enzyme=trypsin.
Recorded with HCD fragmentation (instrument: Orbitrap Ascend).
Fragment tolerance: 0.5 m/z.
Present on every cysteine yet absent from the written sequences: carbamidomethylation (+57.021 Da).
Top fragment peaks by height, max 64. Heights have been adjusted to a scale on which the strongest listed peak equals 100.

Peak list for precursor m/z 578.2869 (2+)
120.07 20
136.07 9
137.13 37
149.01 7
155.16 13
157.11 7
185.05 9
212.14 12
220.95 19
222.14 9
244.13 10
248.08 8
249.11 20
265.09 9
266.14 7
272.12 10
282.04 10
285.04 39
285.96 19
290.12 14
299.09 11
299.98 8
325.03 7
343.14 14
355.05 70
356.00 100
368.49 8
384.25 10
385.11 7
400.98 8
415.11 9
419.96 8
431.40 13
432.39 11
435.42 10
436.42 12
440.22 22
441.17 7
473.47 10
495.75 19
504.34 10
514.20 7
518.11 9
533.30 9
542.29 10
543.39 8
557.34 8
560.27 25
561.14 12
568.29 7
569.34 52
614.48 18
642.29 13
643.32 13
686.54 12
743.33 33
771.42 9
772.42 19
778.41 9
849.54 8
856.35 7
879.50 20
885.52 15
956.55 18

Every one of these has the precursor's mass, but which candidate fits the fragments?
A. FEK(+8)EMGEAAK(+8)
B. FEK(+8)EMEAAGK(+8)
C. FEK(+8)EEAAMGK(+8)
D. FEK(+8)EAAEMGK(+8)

Option: D; peptide: FEK(+8)EAAEMGK(+8). Number of matched b and y ions: 7 for A, 8 for B, 9 for C and 11 for D.

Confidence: secure, 99%
Matched peaks: {"y1-18": 137.13, "y1": 155.16, "y2": 212.14, "a2": 249.11, "y5(2+)": 272.12, "y3": 343.14, "y8(2+)": 440.22, "a4": 514.20, "b4": 542.29, "parent-18(2+)": 569.34, "y7": 743.33, "y8": 879.50}